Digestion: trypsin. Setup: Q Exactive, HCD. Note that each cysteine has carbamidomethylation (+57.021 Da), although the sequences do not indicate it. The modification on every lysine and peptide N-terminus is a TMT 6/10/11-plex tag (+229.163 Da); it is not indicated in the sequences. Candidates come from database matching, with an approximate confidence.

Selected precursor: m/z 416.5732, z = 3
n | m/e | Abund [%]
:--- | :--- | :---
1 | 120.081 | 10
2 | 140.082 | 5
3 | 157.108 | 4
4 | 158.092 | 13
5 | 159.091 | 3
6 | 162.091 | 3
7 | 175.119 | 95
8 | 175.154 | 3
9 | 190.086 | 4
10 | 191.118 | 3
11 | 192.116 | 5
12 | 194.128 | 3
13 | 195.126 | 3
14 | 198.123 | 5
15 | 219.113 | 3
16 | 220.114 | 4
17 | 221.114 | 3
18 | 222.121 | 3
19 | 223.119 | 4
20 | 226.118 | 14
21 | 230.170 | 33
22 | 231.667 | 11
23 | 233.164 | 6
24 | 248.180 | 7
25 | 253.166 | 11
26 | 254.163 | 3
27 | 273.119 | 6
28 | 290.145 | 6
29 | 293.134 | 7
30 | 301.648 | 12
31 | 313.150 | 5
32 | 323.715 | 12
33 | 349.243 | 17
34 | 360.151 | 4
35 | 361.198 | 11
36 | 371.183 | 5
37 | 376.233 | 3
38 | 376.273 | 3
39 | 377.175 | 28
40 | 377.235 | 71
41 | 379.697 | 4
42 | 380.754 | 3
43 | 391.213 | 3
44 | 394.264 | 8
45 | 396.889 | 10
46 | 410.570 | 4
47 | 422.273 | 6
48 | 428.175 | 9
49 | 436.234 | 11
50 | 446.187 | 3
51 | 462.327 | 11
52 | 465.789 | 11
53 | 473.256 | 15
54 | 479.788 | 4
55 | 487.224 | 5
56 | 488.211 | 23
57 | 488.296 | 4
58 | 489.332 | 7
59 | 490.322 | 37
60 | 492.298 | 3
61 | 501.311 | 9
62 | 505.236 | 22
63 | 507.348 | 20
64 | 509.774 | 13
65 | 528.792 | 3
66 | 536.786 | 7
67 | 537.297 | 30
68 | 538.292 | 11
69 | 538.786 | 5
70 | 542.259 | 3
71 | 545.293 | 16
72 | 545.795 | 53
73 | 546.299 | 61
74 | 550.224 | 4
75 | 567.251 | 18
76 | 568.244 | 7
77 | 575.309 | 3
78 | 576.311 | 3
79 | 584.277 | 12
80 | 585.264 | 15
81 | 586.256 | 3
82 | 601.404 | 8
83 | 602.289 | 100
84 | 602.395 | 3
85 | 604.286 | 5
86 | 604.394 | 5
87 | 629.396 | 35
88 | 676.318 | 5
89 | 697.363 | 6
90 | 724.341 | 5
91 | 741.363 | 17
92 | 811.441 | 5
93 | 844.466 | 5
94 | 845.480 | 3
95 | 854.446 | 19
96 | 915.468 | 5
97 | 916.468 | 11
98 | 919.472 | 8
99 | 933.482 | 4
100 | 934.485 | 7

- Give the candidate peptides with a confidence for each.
  FIRPQSDR, 0.99

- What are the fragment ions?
  m/z 175.119: y1
m/z 290.145: y2
m/z 377.175: y3
m/z 505.236: y4
m/z 602.289: y5
m/z 301.648: y5++
m/z 379.697: y6++
m/z 436.234: y7++
m/z 377.235: b1
m/z 490.322: b2
m/z 323.715: b3++
m/z 479.788: b6++
m/z 537.297: b7++
m/z 157.108: y1-H2O
m/z 158.092: y1-NH3
m/z 273.119: y2-NH3
m/z 360.151: y3-NH3
m/z 487.224: y4-H2O
m/z 488.211: y4-NH3
m/z 584.277: y5-H2O
m/z 585.264: y5-NH3
m/z 293.134: y5-NH3++
m/z 741.363: y6-NH3
m/z 371.183: y6-NH3++
m/z 854.446: y7-NH3
m/z 629.396: b3-NH3
m/z 528.792: b7-NH3++
m/z 349.243: a1
m/z 462.327: a2
m/z 410.570: prec-H2O+++
m/z 198.123: internal PQ-CO
m/z 226.118: internal PQ
m/z 313.150: internal PQS
m/z 428.175: internal PQSD
m/z 120.081: imm(F)
m/z 230.170: cleaved tag